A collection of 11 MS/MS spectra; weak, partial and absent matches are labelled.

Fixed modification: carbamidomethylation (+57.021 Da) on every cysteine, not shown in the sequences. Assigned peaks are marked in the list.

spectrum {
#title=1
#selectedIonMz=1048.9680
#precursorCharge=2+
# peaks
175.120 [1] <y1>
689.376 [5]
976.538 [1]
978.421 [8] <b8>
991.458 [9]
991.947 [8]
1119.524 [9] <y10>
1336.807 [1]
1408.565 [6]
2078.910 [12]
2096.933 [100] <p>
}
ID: RSYPEEDTDVCNKGDGVR - possible, 60%; alternatively other - possible, 40%

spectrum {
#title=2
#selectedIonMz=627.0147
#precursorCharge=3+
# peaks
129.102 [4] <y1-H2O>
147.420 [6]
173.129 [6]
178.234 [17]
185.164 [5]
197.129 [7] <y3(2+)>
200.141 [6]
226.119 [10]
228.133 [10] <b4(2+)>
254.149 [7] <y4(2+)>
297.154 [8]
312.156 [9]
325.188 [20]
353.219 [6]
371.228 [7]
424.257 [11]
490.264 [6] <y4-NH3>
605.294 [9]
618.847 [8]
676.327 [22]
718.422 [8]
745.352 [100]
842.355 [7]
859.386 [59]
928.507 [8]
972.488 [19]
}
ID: KPQTKRASPPHSGNFVK - possible, 60%; alternatively other - possible, 40%

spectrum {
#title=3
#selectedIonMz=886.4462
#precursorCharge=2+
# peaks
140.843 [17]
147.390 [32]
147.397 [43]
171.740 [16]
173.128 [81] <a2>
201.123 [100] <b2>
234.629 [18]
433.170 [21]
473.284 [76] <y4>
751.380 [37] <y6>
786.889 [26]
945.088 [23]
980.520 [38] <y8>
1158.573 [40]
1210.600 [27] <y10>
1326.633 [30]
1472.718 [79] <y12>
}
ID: TVVFDETTKYDGLQR - probable, 90%
Precursor mass error: -0.6 ppm | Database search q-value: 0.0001 | Order taken from the database: T1-V2, F4-D5, E6-T7, T8-K9, Y10-D11, G12-R15

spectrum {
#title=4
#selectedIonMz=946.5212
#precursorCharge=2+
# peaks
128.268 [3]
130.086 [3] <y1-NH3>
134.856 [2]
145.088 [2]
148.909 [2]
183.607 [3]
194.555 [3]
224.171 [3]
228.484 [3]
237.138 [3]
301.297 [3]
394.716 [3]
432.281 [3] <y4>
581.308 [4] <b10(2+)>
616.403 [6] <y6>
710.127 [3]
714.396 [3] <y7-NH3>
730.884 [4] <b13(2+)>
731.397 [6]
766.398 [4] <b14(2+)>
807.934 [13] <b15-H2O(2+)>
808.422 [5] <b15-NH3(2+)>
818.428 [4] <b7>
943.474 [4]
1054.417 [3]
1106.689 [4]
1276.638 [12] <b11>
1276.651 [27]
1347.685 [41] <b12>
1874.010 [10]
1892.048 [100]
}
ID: AWARPVHTELDALATLK - probable, 90%
Precursor mass error: -2.0 ppm | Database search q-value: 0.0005 | From protein: Maternal protein exuperantia (LOC113506357, A0A7E5WWX7) | Order taken from the database: A1-H7, T8-L10, T15-K17

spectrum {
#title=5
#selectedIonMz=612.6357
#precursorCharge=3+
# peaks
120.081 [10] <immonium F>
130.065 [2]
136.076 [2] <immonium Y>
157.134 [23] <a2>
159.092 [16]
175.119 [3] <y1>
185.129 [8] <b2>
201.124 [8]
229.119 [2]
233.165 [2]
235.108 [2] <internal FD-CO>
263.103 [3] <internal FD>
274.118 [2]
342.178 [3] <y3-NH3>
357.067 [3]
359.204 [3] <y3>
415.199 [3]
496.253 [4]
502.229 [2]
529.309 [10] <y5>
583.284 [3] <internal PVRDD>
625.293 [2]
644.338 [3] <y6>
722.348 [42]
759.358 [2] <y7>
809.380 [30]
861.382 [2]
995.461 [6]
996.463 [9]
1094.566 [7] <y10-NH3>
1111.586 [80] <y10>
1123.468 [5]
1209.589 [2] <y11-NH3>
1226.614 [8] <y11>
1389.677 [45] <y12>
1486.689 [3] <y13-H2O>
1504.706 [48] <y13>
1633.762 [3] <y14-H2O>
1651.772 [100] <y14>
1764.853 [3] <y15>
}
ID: ALFDYDPVRDDGLPSR - confident, 99%
Precursor mass error: +0.2 ppm | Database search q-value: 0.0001 | From protein: Disks large 1 tumor suppressor protein isoform X1 (LOC113497791, A0A7E5VYW9) | Order taken from the database: P7-R9, G12-L13, P14-S15

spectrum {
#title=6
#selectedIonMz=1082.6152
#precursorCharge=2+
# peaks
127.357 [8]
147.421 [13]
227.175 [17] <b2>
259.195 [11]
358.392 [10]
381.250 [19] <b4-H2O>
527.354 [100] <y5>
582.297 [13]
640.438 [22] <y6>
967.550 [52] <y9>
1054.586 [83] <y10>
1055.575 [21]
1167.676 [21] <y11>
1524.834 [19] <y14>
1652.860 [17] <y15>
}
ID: LLATLQTQQISPDDLPGILK - probable, 90%
Precursor mass error: +0.4 ppm | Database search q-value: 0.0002 | From protein: Importin-11 isoform X1 (LOC113503327, A0A7E5WLI0) | Order taken from the database: A3-L5, T7-Q9, P12-D14, P16-K20

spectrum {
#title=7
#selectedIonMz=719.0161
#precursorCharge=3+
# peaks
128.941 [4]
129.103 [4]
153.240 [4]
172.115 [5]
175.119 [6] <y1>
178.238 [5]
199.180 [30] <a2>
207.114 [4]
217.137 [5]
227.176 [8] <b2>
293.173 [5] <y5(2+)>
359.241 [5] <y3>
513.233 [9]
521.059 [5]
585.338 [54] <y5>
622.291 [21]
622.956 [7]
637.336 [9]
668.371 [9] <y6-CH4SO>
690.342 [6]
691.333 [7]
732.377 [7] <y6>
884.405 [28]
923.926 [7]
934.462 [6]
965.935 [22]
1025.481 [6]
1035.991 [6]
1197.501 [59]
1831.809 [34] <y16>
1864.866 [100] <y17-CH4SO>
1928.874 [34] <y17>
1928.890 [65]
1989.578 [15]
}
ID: LLPPLRDTDDDGDM[Oxidation]PELAR - probable, 90%
Precursor mass error: +0.1 ppm | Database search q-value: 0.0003 | From protein: Ancient ubiquitous protein 1-like (LOC113497915, A0A7E5VYV4) | Order taken from the database: P4-D13, P15-E16, L17-A18

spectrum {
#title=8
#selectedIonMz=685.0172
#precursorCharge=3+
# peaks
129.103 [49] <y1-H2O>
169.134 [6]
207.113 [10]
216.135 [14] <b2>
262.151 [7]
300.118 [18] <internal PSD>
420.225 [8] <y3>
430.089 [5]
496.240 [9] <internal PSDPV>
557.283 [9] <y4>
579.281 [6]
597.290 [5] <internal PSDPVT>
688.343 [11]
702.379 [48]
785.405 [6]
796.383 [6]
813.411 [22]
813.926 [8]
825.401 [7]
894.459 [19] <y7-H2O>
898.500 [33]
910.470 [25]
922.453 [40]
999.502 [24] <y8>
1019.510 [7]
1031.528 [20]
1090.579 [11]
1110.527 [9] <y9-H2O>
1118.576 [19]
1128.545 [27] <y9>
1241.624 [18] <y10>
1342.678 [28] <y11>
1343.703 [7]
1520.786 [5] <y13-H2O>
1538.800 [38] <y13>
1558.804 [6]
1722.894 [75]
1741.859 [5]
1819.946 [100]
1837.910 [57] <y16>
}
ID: SKPSDPVTLESVQQHWSK - confident, 99%
Precursor mass error: +1.0 ppm | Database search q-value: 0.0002 | From protein: Peroxisomal multifunctional enzyme type 2 (LOC113504311, A0A7E5WQC5) | Order taken from the database: S1-K2, P3-D5, P6-V7, S11-Q14, W16-K18

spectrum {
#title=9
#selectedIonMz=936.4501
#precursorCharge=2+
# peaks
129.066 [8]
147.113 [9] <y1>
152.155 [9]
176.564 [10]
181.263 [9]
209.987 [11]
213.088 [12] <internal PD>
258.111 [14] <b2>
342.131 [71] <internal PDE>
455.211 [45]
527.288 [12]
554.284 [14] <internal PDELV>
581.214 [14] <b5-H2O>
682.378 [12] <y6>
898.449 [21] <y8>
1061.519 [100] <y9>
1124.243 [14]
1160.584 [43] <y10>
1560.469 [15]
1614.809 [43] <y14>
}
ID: EQPDELVYTDSSTFLK - probable, 90%
Precursor mass error: +1.1 ppm | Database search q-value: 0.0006 | From protein: N(6)-adenosine-methyltransferase non-catalytic subunit METTL14 (LOC113497665, A0A7E5VXY0) | Order taken from the database: E1-Q2, P3-L6, T9-D10, S11-L15

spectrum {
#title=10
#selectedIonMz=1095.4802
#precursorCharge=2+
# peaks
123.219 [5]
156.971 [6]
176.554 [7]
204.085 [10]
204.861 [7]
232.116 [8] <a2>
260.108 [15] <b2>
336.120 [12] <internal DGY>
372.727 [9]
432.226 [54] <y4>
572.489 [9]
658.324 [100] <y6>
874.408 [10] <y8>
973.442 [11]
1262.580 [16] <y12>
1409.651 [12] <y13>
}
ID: VCWDGYFSTTVTDPEPMGK - probable, 90%
Precursor mass error: +0.6 ppm | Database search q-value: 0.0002 | Order taken from the database: V1-C2, W3-Y6, S8-V11, T12-D13, P14-E15, P16-K19

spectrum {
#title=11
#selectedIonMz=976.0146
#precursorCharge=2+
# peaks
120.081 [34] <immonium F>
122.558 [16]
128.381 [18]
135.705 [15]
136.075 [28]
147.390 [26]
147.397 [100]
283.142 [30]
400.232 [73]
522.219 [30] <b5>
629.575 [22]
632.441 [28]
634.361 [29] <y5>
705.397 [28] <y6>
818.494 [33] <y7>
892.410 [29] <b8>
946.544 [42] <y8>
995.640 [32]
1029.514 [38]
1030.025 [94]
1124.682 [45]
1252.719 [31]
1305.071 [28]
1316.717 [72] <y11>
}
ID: ASSFEIEQLQLAM[Oxidation]NLLK - probable, 90%
Precursor mass error: +0.7 ppm | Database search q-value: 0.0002 | From protein: Protein lava lamp-like (LOC113508037, A0A7E5X0V2) | Order taken from the database: A1-E5, E7-Q8, M13-K17

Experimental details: Species listed for the study: Spodoptera frugiperda and Trichoplusia ni. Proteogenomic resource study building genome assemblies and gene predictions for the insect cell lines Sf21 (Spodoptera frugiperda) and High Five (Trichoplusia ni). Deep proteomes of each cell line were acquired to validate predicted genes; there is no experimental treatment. The enzyme used for digestion was trypsin. Note that fragments of known charge are reported as if singly charged.